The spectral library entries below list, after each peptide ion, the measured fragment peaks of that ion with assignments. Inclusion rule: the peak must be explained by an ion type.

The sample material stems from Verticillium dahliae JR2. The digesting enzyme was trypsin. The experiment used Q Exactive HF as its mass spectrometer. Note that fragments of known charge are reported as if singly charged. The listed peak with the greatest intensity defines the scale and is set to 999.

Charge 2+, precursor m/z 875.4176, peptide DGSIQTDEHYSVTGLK
129.103 198 y(1)-H2O
130.086 221 y(1)-NH3
136.077 14 immonium Y
145.061 24 a(2)
147.113 314 y(1)
173.056 131 b(2)
173.129 99 internal SI-CO
201.123 51 internal SI
212.103 58 internal QT-H2O
230.113 62 internal QT
232.093 183 a(3)
242.077 387 b(3)-H2O
242.150 161 internal IQ
251.102 41 internal YS
260.088 999 b(3)
260.196 113 y(2)
317.219 311 y(3)
327.128 36 internal QTD-H2O
345.138 31 internal QTD
345.177 135 a(4)
355.161 422 b(4)-H2O
373.172 171 b(4)
382.135 16 internal DEH
418.266 441 y(4)
483.215 36 b(5)-H2O
501.232 52 b(5)
517.335 83 y(5)
584.263 25 b(6)-H2O
602.272 14 b(6)
604.367 373 y(6)
680.330 44 y(12)-H2O++
717.301 17 b(7)
745.876 64 y(13)++
767.431 365 y(7)
789.385 14 y(14)++
817.896 21 y(15)++
818.405 41 y(15)++ isotope
828.343 20 b(8)-H2O
904.489 293 y(8)
983.398 80 b(9)
1015.517 24 y(9)-H2O
1033.532 250 y(9)
1118.470 19 a(10)
1146.470 67 b(10)
1148.558 401 y(10)
1233.509 57 b(11)
1249.605 679 y(11)
1314.552 22 b(12)-H2O
1332.577 19 b(12)
1359.646 60 y(12)-H2O
1360.640 421 y(12)-NH3
1377.661 405 y(12)
1749.836 431 parent
Match confidence: confident

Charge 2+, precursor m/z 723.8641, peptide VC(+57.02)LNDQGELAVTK
101.071 28 immonium Q
102.056 12 immonium E
129.102 223 y(1)-H2O
130.086 68 y(1)-NH3
133.043 94 immonium C(cam)
143.118 135 internal AV-CO
147.113 139 y(1)
157.134 47 internal LA-CO
171.113 23 internal AV
173.128 45 internal VT-CO
183.113 27 internal VT-H2O
185.128 28 internal LA
187.071 21 internal GE
201.124 17 internal VT
215.140 24 internal EL-CO
228.135 25 internal LN
230.149 68 y(2)-H2O
232.111 217 a(2)
243.135 16 internal EL
246.127 320 internal C(+57.02)L-CO
248.161 394 y(2)
260.106 999 b(2)
272.160 25 internal AVT
274.122 103 internal C(+57.02)L
300.155 15 internal GEL
343.160 25 internal LND
347.229 177 y(3)
358.138 16 internal NDQ
371.193 28 internal GELA
373.190 88 b(3)
388.163 72 internal C(+57.02)LN
418.266 208 y(4)
503.192 51 internal C(+57.02)LND
531.352 151 y(5)
717.413 271 y(7)
828.443 49 y(8)-NH3
845.478 130 y(8)
960.497 186 y(9)
1057.509 25 y(10)-NH3
1074.541 339 y(10)
1170.590 20 y(11)-NH3
1187.621 203 y(11)
Match confidence: confident

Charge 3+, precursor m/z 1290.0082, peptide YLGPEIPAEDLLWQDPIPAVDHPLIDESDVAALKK
275.208 63 y(2)
277.155 52 b(2)
284.124 301 internal GPE
298.141 62 internal PAE
334.176 33 b(3)
340.188 136 internal PEI
383.191 39 internal PAVD
388.291 39 y(3)
397.208 161 internal LGPE
413.167 126 internal PAED
430.172 31 internal WQD
459.329 54 y(4)
520.252 47 internal PAVDH
526.250 122 internal PAEDL
530.366 54 y(5)
532.277 85 a(5)
542.260 138 b(5)-H2O
560.271 181 b(5)
593.327 24 internal PIPAVD
629.435 111 y(6)
639.332 204 internal PAEDLL
645.361 280 a(6)
655.343 138 b(6)-H2O
673.356 241 b(6)
831.495 34 y(8)
1075.561 77 y(10)
1188.645 35 y(11)
1198.601 39 b(11)
1311.680 29 b(12)
1398.782 326 y(13)
1517.834 30 y(14)-H2O
1535.838 282 y(14)
1650.867 85 y(15)
1660.812 53 b(30)-H2O++
1749.947 25 y(16)
1900.012 24 y(18)-H2O
1918.033 490 y(18)
2110.140 42 y(20)-H2O
2128.164 395 y(20)
2243.189 94 y(21)
2353.246 30 y(22)-H2O
2354.220 69 y(22)-NH3
2371.242 37 y(22)
2557.303 309 y(23)
2670.408 92 y(24)
2783.481 74 y(25)
2898.499 68 y(26)
3178.621 125 y(29)-NH3
3195.630 999 y(29)
3308.716 37 y(30)
3591.823 52 y(33)
Match confidence: confident

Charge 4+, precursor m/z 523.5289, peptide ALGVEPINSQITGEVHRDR
157.097 209 internal GV
157.134 999 a(2)
159.076 54 internal TG
175.119 740 y(1)
183.150 495 internal PI-CO
185.128 379 b(2)
187.143 60 internal IT-CO
197.128 63 internal IT-H2O
201.124 39 internal VE-CO
209.093 77 internal EP-H2O
211.145 178 internal PI
215.139 48 internal IT
216.098 175 internal SQ
227.102 63 internal EP
229.119 42 internal VE
242.150 291 b(3)
288.119 77 internal TGE
313.224 216 a(4)
325.187 182 internal PIN
330.138 58 internal NSQ
341.218 149 b(4)
470.260 143 b(5)
566.282 44 y(4)-NH3
567.315 140 b(6)
597.299 43 y(10)-NH3++
605.814 49 y(10)++
649.337 83 y(11)++
697.349 145 y(12)-H2O++
969.483 353 y(8)
1082.568 272 y(9)
1411.704 320 y(12)
1621.838 254 y(14)
Match confidence: confident

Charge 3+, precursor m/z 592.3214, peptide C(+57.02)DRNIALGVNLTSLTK
129.103 717 y(1)-H2O
130.087 230 y(1)-NH3
133.044 91 a(1)
147.113 325 y(1)
230.151 54 y(2)-H2O
242.150 63 internal ALG
248.161 250 y(2)
266.159 154 y(5)-H2O++
271.140 81 internal GVN
361.243 77 y(3)
448.277 299 y(4)
546.208 490 b(4)
549.328 570 y(5)
631.299 727 a(5)
659.289 496 b(5)
662.407 240 y(6)
730.329 999 b(6)
759.419 59 y(7)-NH3
776.451 861 y(7)
815.415 75 a(7)
843.411 264 b(7)
872.445 60 a(8)
900.435 873 b(8)
932.541 363 y(9)
999.493 54 b(9)
1045.619 132 y(10)
Match confidence: confident

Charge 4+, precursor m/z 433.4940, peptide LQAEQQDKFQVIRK
120.081 389 immonium F
129.103 999 y(1)-H2O
130.087 57 y(1)-NH3
147.113 160 y(1)
225.124 143 b(2)-NH3
242.150 220 b(2)
303.214 126 y(2)
313.186 58 b(3)
329.144 55 internal QAE
416.299 316 y(3)
459.799 56 y(7)++
515.370 369 y(4)
572.831 54 y(9)-NH3++
643.422 227 y(5)
790.494 381 y(6)
Match confidence: confident